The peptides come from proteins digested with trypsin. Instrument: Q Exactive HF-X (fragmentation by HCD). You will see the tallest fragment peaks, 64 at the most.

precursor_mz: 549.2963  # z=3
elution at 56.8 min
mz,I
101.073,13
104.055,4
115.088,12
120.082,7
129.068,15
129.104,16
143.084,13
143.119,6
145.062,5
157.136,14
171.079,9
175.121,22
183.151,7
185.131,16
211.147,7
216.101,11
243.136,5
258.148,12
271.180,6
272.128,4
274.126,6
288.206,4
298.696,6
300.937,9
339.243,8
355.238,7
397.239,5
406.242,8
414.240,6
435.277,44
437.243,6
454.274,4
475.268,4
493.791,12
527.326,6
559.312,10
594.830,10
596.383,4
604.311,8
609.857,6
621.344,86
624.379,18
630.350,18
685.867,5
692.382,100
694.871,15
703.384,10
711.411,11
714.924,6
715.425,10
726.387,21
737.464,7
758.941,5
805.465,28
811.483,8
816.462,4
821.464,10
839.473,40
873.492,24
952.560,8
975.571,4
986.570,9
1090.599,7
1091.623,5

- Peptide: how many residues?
  Length: 16 residues.

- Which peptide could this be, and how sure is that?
  SGLEAAMLGLVEKGDR - confident

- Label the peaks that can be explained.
  175.121	y1
475.268	y4
604.311	y5
703.384	y6
816.462	y7
873.492	y8
986.570	y9
493.791	y9²⁺
559.312	y10²⁺
594.830	y11²⁺
630.350	y12²⁺
694.871	y13²⁺
145.062	b2
258.148	b3
621.344	y12-H2O²⁺
685.867	y13-H2O²⁺
272.128	int(EAA)
274.126	int(AAM)
414.240	int(VEKG)
104.055	imm. M
Probable second peptide in the scan: GASPLKDGILAADFLR, charge 3, m/z 548.65; its peaks: b2 129.068, b3 216.101, y2 288.206, y3 435.277, y6 692.382, b8 726.387, y7 805.465, b9 839.473, b10 952.560, y9 975.571, y10 1090.599